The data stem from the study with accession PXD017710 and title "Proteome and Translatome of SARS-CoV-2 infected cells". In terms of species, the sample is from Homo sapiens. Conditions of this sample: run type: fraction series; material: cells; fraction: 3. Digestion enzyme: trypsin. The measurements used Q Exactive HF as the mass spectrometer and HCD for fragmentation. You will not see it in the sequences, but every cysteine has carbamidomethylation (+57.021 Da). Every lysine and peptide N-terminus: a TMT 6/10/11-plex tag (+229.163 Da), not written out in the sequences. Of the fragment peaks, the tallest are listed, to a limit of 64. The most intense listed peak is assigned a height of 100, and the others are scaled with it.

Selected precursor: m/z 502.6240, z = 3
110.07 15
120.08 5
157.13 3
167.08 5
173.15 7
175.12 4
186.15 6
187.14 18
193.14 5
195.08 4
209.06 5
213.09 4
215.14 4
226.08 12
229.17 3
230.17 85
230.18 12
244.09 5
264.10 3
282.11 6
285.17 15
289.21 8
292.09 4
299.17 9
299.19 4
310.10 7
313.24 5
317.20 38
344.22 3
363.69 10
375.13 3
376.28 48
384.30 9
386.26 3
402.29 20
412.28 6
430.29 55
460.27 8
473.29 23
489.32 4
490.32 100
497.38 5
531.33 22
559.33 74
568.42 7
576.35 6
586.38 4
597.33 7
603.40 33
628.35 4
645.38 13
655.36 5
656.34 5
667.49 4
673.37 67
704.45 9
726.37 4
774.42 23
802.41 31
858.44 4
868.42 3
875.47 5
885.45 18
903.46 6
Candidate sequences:
- SLENETLNK, probability 99%
Modifications: only the fixed ones
Formula: C59[13C]8H114N14[15N]2O22
Theoretical neutral mass: 1504.8503 Da
Precursor error: -0.1 ppm
Matched intensity: 78%
Bonds covered: 8 of 8
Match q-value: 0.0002
Protein match: Eukaryotic translation initiation factor 4B (EIF4B, P23588)
Taxon: Homo sapiens
Residues the ladder does not order: none
Fragment annotation:
internal TL-CO: 187.14
internal TL: 215.14
internal EN-H2O: 226.08
whole tag: 230.17
internal EN: 244.09
a1: 289.21
b1: 317.20
y4-NH3++: 344.22
y1: 376.28
a2: 402.29
b2-H2O: 412.28
b2: 430.29
y2-NH3: 473.29
y2: 490.32
a3: 531.33
b3: 559.33
y3-NH3: 586.38
y3: 603.40
a4: 645.38
b4-H2O: 655.36
b4-NH3: 656.34
b4: 673.37
y4: 704.45
a5: 774.42
b5: 802.41
a6: 875.47
b6-H2O: 885.45
b6: 903.46